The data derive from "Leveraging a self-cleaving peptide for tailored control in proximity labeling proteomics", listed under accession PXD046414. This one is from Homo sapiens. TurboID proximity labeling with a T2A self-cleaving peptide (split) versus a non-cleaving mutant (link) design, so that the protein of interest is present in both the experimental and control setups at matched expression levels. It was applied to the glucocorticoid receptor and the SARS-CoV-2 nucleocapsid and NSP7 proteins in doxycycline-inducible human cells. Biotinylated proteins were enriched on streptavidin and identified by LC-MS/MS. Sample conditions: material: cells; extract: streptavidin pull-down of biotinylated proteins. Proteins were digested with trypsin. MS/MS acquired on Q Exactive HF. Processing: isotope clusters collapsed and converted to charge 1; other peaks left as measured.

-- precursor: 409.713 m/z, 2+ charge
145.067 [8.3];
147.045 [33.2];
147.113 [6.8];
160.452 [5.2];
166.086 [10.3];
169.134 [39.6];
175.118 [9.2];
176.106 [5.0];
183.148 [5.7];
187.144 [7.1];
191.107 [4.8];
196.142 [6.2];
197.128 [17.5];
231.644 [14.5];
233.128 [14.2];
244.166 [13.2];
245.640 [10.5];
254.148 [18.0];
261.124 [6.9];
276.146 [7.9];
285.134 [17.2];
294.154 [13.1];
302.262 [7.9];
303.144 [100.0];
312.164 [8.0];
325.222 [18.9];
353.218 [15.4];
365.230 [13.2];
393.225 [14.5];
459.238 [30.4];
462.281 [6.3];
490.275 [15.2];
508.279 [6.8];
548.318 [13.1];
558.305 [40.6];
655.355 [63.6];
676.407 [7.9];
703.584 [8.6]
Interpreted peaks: y1+ at 166.086 | y2+ at 303.144 | y4+ at 459.238 | y5+ at 558.305 | y6+ at 655.355 | b2+ at 261.124 | y2-H2O+ at 285.134 | a2+ at 233.128 | int. PV-CO at 169.134 | int. PV at 197.128 | int. PVG at 254.148 | int. GVH at 294.154 | int. PVGV at 353.218 | int. VGVH at 393.225 | int. PVGVH at 490.275
Sequences that fit:
* YPVGVHF	0.98
PTMs: none
Chemical formula: C41H55N9O9
Calculated mass: 817.4123 Da
Bonds covered: 5 of 6
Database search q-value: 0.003
Precursor neutral mass: 817.411 Da
Peptide ends: one end was not made by the enzyme